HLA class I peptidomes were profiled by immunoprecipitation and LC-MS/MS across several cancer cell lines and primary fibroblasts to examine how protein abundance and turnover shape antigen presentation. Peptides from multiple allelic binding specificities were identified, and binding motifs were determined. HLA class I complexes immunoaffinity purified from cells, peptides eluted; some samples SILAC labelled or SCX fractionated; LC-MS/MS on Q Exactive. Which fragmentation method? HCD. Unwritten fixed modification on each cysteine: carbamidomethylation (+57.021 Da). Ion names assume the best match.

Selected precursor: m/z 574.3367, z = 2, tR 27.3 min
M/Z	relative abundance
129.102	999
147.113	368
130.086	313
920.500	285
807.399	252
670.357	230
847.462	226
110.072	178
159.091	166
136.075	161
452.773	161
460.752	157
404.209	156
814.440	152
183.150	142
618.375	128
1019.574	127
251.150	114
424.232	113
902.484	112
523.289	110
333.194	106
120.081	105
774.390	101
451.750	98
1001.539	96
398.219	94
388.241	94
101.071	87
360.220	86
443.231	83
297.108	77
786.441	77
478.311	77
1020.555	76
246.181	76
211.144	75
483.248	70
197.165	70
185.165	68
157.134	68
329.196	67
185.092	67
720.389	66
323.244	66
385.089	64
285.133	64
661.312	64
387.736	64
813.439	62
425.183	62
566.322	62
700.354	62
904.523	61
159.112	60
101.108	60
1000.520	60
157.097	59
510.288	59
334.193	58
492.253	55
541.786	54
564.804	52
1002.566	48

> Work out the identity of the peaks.
y1 147.11 | y2 246.18 | y3 360.22 | y4 523.29 | y5 670.36 | y6 807.40 | y6 2+ 404.21 | y7 920.50 | y7 2+ 460.75 | y8 1019.57 | y8 2+ 510.29 | b4 478.31 | b7 902.48 | b7 2+ 451.75 | b8 1001.54 | y1-H2O 129.10 | y1-NH3 130.09 | b2-NH3 211.14 | b3-H2O 323.24 | b7-NH3 2+ 443.23 | a1 101.11 | int(LH) 251.15 | int(HF) 285.13 | int(LHF) 398.22 | int(FYN) 425.18 | H immonium 110.07 | F immonium 120.08 | Y immonium 136.08

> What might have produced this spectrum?
1. KVLHFYNVK - high

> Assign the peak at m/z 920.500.
The ion y7 gives the peak at m/z 920.500; it corresponds to the last 7 residues (LHFYNVK), charge 1+.